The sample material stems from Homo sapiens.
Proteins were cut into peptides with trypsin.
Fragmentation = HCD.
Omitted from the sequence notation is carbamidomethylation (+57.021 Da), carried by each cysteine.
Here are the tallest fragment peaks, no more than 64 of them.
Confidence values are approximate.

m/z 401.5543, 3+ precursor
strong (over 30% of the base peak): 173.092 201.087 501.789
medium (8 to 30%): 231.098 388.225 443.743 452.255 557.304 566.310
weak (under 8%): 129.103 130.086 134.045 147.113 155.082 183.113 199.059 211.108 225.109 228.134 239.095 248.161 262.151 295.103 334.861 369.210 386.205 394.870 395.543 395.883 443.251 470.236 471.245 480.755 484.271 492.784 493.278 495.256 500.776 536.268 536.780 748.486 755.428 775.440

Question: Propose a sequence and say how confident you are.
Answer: AEVQSNRGLTK
Chance of being right: 0.99

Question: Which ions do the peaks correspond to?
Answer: y9^2 = 501.789 | a2 = 173.092 | b2 = 201.087 | y8^2 = 452.255 | y10^2 = 566.310 | y7^2 = 388.225 | y10-H2O^2 = 557.304 | y8-NH3^2 = 443.743 | y8-H2O^2 = 443.251 | y1 = 147.113 | y9^3 = 334.861 | y2 = 248.161 | y1-H2O = 129.103 | y7 = 775.440 | y9-H2O^2 = 492.784 | y9-NH3^2 = 493.278 | internal-VQ = 228.134 | y1-NH3 = 130.086 | prec-NH3^3 = 395.883